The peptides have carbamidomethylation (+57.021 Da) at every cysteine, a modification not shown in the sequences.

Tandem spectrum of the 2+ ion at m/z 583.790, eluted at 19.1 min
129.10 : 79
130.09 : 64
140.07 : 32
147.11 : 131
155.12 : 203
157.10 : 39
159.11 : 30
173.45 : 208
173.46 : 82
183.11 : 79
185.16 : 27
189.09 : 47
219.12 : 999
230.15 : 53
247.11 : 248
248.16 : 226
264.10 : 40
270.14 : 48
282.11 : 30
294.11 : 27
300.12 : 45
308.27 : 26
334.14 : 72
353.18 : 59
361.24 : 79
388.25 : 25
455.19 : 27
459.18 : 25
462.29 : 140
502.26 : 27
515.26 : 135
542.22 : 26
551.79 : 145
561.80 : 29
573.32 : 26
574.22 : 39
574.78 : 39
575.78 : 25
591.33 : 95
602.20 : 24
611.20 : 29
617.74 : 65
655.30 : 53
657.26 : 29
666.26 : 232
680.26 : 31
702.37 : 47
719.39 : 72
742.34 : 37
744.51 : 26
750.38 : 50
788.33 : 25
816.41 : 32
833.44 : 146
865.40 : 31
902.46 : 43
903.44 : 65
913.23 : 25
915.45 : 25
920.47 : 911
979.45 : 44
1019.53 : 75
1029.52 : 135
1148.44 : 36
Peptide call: M(ox)VSNQETITK
Certainty: 99%
Elemental formula: C47H83N13O19S; Calculated monoisotopic mass: 1165.5649 Da; Explained intensity: 66%; Bond coverage: 9 of 9; Source protein: diguanylate cyclase (SMUL_2255, A0AA86DYP5); Species: Sulfurospirillum multivorans; Residues the ladder does not order: none
Peak annotations: 219.12 a2; 920.47 y8; 247.11 b2; 248.16 y2; 833.44 y7; 551.79 precursor-CH4SO++; 462.29 y4; 147.11 y1; 591.33 y5; 183.11 b2-CH4SO; 129.10 y1-H2O; 361.24 y3; 1019.53 y9; 334.14 b3; 719.39 y6; 903.44 y8-NH3; 130.09 y1-NH3; 230.15 y2-H2O; 270.14 b3-CH4SO; 702.37 y6-NH3; 902.46 y8-H2O; 574.78 precursor-H2O++; 742.34 b7-CH4SO; 816.41 y7-NH3; 573.32 y5-H2O; 788.33 b7-H2O; 459.18 SNQE internal

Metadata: Species listed for the study: Sulfurospirillum multivorans and Sulfurospirillum cavolei NBRC 109482. Sample details: material: cells; extract: crude extract, short SDS gel cleanup. The proteins underwent trypsin digestion. Instrument and fragmentation method: Orbitrap Fusion, HCD.